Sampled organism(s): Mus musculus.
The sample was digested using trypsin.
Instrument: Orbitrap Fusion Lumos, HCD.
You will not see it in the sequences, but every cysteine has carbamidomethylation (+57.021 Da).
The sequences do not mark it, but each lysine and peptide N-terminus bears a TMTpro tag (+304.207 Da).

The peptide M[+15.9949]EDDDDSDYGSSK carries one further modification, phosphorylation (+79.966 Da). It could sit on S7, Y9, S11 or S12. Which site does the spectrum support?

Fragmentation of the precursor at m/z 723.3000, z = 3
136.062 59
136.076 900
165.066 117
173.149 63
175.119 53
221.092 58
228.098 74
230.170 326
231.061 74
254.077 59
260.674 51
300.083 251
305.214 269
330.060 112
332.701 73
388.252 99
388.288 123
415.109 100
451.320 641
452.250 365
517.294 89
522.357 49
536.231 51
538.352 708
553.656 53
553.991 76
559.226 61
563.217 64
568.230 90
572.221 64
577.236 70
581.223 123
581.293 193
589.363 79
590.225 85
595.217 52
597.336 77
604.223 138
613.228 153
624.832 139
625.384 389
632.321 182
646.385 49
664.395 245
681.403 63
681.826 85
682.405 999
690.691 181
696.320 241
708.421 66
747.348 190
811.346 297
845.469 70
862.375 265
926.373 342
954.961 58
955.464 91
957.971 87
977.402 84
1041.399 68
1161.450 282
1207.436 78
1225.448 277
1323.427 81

y5 at 845.469 and b8 at 1323.427 can be matched with the modification on S7, but not with it on Y9. Agreement with y3 at 625.384, y4 at 682.405 and b8 at 1323.427 is found for S7 but not for S11. When tested against y2 at 538.352, y3 at 625.384 and y4 at 682.405, the placement at S7 holds and the placement at S12 does not. The modification is assigned to S7: M[+15.9949]EDDDDS[+79.9663]DYGSSK.

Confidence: 99%
Assignments:
451.32,y1
538.35,y2
625.38,y3
682.41,y4
845.47,y5
452.25,b1
581.29,b2
696.32,b3
811.35,b4
926.37,b5
1041.40,b6
1323.43,b8
260.67,y2-H2O 2+
664.40,y4-H2O
332.70,y4-H2O 2+
517.29,b2-CH4SO
632.32,b3-CH4SO
747.35,b4-CH4SO
862.38,b5-CH4SO
977.40,b6-CH4SO
1225.45,b8-H3PO4
221.09,int(YG)
231.06,int(DD)
136.08,imm. Y
305.21,tag ion